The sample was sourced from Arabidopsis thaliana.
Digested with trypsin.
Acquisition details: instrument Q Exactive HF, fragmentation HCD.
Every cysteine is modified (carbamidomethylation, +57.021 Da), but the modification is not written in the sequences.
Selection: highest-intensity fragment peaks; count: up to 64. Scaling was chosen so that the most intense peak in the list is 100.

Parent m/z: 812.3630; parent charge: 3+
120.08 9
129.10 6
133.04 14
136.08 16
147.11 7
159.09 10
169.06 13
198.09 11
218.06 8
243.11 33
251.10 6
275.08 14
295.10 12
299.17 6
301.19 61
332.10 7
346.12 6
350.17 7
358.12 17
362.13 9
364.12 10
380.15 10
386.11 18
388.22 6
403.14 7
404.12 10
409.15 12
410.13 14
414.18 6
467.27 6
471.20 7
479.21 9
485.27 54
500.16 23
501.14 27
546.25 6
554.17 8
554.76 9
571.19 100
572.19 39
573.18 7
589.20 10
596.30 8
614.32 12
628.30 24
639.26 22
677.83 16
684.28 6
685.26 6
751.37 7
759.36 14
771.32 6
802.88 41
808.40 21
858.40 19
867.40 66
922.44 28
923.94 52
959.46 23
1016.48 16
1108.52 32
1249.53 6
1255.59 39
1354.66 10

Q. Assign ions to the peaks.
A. y1+ = 147.11; y3+ = 301.19; y4+ = 388.22; y5+ = 485.27; y6+ = 614.32; y7+ = 751.37; y8+ = 808.40; y9+ = 922.44; y10+ = 1108.52; y10++ = 554.76; y11+ = 1255.59; y11++ = 628.30; y12+ = 1354.66; y12++ = 677.83; y13++ = 759.36; y14++ = 802.88; y15++ = 867.40; y16++ = 923.94; y17++ = 959.46; y18++ = 1016.48; b4+ = 404.12; b6+ = 589.20; y1-H2O+ = 129.10; y5-H2O+ = 467.27; y6-H2O+ = 596.30; y10-NH3++ = 546.25; y15-H2O++ = 858.40; b2-H2O+ = 169.06; b4-H2O+ = 386.11; b5-H2O+ = 500.16; b5-NH3+ = 501.14; b6-H2O+ = 571.19; b7-H2O+ = 684.28; b7-NH3+ = 685.26; int. GC = 218.06; int. SY = 251.10; int. CN = 275.08; int. NAI = 299.17; int. GCN = 332.10; int. CNA = 346.12; int. SYV = 350.17; int. ESY-H2O = 362.13; int. ESY = 380.15; int. GCNA = 403.14; int. ESYV = 479.21; immonium F = 120.08; immonium C(cam) = 133.04; immonium Y = 136.08; immonium W = 159.09

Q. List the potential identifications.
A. EGGCNAIESYVFWNGHEPSPGK (99%)

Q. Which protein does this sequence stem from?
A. Beta-galactosidase 10 (BGAL10, Q9FN08), residues 72 to 93; it is shared, with other genes numbering 1.

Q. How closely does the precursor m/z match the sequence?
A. The expected m/z is 812.3622, making the error +1.0 ppm.

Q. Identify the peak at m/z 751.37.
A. The peak at m/z 751.37 is assigned to y7+, which represents the last 7 residues (HEPSPGK), charge 1+.